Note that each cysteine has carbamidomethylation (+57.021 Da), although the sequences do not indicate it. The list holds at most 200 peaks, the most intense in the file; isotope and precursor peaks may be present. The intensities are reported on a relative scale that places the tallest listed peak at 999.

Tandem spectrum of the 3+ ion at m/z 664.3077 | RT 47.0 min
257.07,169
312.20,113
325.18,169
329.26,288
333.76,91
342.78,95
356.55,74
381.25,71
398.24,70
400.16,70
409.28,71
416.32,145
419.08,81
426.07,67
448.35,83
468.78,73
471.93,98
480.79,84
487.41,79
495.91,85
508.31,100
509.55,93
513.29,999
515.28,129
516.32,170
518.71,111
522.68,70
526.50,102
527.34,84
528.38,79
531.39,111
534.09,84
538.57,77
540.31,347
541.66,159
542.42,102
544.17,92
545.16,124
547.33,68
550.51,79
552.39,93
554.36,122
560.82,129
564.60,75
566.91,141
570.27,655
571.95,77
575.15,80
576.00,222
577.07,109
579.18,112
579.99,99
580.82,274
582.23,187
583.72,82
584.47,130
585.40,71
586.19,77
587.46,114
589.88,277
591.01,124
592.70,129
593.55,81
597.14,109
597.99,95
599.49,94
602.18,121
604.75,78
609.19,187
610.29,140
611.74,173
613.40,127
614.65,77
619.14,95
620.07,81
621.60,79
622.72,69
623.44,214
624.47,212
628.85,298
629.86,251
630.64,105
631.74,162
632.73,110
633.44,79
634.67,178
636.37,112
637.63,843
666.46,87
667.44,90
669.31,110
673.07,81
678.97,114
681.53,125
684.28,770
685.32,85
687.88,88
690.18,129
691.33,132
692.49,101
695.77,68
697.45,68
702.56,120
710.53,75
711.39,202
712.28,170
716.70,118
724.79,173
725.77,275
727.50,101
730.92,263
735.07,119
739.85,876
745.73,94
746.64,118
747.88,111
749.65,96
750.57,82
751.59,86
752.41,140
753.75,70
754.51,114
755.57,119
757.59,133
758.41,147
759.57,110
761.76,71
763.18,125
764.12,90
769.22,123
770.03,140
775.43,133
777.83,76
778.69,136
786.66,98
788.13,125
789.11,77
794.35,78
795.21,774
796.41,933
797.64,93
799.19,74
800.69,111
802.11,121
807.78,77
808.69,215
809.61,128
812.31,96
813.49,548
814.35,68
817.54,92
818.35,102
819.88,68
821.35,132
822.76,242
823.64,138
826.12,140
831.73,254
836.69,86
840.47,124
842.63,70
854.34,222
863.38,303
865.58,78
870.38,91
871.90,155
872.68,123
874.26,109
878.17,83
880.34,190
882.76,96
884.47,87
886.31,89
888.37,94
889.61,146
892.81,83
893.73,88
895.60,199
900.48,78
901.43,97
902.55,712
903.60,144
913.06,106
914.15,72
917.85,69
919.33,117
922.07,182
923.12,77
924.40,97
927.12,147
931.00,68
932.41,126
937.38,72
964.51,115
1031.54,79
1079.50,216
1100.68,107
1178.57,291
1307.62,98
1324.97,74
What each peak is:
y3 +PGR: 329.26
y4 +S: 416.32
y5 +P: 513.29
y6 +G: 570.27
y7 +N: 684.28
y8 +E: 813.49
b7^2: 409.28
b8 +F: 964.51
b9 +D: 1079.50
b9^2: 540.31
b10 +V: 1178.57
b10^2: 589.88
b11 +E: 1307.62
b12^2 +N: 711.39
b13^2 +G: 739.85
y3-NH3: 312.20
y4-H2O: 398.24
y8-NH3: 796.41
y7 M+1: 685.32
y8 M+1: 814.35
Best match: FTVAHTCFDVENGPSPGR
Confidence in the match: near certain
PTMs: only the fixed ones; Formula: C86H127N25O28S; Mass error: +0.5 ppm; Bonds covered: 9 of 17; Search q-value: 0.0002; Observed mass: 1989.901 Da; Residues whose order the peaks leave open: F1-C7, P16-R18

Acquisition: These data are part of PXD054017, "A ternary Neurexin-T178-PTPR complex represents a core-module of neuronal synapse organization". The study's record names Mus musculus and Rattus norvegicus. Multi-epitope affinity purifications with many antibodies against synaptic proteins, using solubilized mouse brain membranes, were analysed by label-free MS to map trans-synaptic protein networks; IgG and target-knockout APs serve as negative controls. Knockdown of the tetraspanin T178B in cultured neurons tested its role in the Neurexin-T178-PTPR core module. Sample details: material: brain membrane fraction; treatment: affinity purification with anti-GBRG2; method: Orbitrap Elite, CID top10. Proteins were proteolysed with trypsin. Fragment masses are of low resolution, good to about 0.5 m/z.